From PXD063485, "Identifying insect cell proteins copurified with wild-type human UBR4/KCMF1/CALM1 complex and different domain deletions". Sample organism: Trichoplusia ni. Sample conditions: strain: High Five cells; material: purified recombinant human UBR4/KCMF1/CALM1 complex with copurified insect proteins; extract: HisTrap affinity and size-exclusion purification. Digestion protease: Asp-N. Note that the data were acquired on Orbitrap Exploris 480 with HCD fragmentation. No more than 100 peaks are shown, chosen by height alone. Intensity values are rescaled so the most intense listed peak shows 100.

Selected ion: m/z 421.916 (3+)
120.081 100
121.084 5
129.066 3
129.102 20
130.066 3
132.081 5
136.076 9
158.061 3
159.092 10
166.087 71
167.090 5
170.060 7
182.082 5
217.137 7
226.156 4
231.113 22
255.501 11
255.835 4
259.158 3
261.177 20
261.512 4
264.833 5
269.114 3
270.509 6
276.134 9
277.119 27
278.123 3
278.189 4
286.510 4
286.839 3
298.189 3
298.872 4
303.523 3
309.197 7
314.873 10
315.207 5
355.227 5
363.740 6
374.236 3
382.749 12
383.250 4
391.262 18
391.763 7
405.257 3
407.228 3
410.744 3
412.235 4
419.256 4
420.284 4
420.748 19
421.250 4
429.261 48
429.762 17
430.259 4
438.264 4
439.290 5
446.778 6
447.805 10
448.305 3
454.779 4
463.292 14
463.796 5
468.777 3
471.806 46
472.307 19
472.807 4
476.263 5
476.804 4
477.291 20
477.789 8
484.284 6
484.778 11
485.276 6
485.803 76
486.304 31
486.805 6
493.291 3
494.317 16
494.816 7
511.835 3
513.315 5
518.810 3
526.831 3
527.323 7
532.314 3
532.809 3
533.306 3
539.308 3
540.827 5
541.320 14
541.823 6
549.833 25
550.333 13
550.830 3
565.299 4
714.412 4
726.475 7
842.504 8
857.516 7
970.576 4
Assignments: 120.081 imm(F); 121.084 imm(F) isotope; 129.102 b2^2; 166.087 y1; 167.090 y1 isotope; 276.134 y2-H2O; 277.119 y2-NH3; 278.123 y2-NH3 isotope; 355.227 b6-NH3^2; 363.740 b6^2; 407.228 y3; 429.261 b7^2; 429.762 b7^2 isotope; 477.291 b8-NH3^2; 477.789 b8-NH3^2 isotope; 485.803 b8^2; 486.304 b8^2 isotope; 486.805 b8^2 2nd isotope; 540.827 b9-H2O^2; 541.320 b9-NH3^2; 541.823 b9-NH3^2 isotope; 549.833 b9^2; 550.333 b9^2 isotope; 550.830 b9^2 2nd isotope; 726.475 b6; 857.516 b7
Putative IDs:
1. KKRKGQMIQF [near certain]
Modifications: none
Molecular formula: C56H98N18O13S
Monoisotopic mass: 1262.7281 Da
Bonds covered: 5 of 9
Protein's organism: Trichoplusia ni
Peptide ends: one end was not made by the enzyme